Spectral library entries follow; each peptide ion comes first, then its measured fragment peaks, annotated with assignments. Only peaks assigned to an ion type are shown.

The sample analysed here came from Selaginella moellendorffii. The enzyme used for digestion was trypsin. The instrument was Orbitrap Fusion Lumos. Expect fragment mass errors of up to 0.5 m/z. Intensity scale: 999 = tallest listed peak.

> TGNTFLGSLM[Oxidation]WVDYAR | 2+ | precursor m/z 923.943
524.36 236 y4+
616.50 152 b6-H2O+
617.48 202 b6-NH3+
623.46 110 y5+
634.52 124 b6+
809.62 300 y6+
891.61 209 b9+
956.49 432 y7+
1021.69 146 b10-NH3+
1069.70 212 y8+
1156.82 159 y9+
1157.72 136 y9+ isotope
1213.82 999 y10+
1214.80 819 y10+ isotope
1306.87 149 b12-NH3+
1323.98 120 b12+
1326.95 470 y11+
1327.93 334 y11+ isotope
Assignment confidence: 0.99